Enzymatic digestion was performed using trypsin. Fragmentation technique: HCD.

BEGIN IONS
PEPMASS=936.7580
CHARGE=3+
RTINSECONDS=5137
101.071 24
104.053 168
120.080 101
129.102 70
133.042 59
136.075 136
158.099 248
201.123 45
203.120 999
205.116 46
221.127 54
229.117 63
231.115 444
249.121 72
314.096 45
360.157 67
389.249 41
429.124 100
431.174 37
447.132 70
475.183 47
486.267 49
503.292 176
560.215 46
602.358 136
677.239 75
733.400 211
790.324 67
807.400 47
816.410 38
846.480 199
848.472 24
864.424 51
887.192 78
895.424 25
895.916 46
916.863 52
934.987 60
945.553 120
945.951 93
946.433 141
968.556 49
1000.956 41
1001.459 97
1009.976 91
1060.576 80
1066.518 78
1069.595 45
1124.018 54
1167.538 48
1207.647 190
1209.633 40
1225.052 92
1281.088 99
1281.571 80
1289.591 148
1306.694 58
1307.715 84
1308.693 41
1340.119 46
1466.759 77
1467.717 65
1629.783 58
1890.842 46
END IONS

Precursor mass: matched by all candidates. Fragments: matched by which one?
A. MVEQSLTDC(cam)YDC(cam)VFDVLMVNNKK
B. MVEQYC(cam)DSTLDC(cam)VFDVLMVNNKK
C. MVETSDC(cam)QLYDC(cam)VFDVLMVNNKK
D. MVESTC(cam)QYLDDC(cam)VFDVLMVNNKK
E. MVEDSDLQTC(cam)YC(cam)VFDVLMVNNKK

Answer: E, MVEDSDLQTC(cam)YC(cam)VFDVLMVNNKK. Per candidate, the matched b and y ions number 14 for A, 14 for B, 14 for C, 14 for D and 24 for E.

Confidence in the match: confident
Fragment ions: 203.120 -> a2, 231.115 -> b2, 733.400 -> y6, 846.480 -> y7, 1207.647 -> y10, 503.292 -> y4, 104.053 -> imm. M, 1289.591 -> y21^2, 136.075 -> imm. Y, 602.358 -> y5, 945.553 -> y8, 120.080 -> imm. F, 1001.459 -> y16-NH3^2, 945.951 -> y15^2, 1225.052 -> y20^2, 1009.976 -> y16^2, 1060.576 -> y9, 1066.518 -> y17^2, 1466.759 -> y12, 677.239 -> b6, 129.102 -> y1-H2O, 447.132 -> internal-EDSD, 360.157 -> b3, 790.324 -> b7, 229.117 -> internal-VE, 133.042 -> imm. C(cam), 1306.694 -> y11, 1629.783 -> y13, 1124.018 -> y18^2, 486.267 -> y4-NH3, 1167.538 -> y19^2, 475.183 -> b4, 201.123 -> internal-VE-CO, 389.249 -> y3, 1000.956 -> y16-H2O^2, 431.174 -> internal-VEDS, 895.424 -> y14^2, 101.071 -> imm. Q